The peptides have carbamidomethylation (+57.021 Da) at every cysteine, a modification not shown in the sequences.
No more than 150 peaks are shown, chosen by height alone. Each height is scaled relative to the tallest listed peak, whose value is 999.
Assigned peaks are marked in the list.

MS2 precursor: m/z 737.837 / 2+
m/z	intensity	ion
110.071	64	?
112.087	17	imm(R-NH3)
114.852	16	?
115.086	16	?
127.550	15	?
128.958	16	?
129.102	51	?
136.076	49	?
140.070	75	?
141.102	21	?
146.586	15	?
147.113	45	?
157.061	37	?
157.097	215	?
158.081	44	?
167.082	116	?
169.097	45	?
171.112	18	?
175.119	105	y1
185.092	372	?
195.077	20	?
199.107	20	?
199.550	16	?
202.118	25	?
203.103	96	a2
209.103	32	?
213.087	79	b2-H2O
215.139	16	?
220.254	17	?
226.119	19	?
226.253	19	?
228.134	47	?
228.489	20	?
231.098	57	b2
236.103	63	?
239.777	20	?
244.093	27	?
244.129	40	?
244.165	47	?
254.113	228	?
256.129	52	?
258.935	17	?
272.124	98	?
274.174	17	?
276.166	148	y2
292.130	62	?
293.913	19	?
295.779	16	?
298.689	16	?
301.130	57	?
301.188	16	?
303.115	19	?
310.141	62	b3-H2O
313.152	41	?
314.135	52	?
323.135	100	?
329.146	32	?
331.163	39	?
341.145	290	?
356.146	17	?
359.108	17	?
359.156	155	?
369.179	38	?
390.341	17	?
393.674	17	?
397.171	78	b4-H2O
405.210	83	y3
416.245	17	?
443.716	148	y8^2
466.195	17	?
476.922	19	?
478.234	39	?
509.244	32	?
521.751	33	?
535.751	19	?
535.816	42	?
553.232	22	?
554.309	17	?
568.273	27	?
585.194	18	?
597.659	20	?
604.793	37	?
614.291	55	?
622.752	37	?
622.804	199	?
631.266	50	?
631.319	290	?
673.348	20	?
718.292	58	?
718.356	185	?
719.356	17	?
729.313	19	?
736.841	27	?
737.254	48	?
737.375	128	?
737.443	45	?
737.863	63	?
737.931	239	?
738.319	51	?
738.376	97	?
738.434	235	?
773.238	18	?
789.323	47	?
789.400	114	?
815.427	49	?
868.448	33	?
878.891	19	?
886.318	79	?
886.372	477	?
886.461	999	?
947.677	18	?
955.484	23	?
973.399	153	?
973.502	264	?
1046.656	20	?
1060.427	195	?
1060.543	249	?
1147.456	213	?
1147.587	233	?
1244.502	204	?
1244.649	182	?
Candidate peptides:
  ETPSSSPASPQ(+0.98)ETR (confidence 0.90)
PTMs: deamidation on Q11
Formula: C59H95N17O27
Theoretical neutral mass: 1473.6583 Da
Intensity explained: 9%
Bonds covered: 5 of 13
Protein: Sorbin and SH3 domain-containing protein 1 (SORBS1, Q9BX66)
Location: 81-94
Precursor neutral mass: 1473.659 Da
Residues whose order the peaks leave open: E1-T2, P3-S6, P7-Q11

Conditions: Origin (species): Homo sapiens. The peptides come from proteins digested with trypsin. Which fragmentation method? HCD.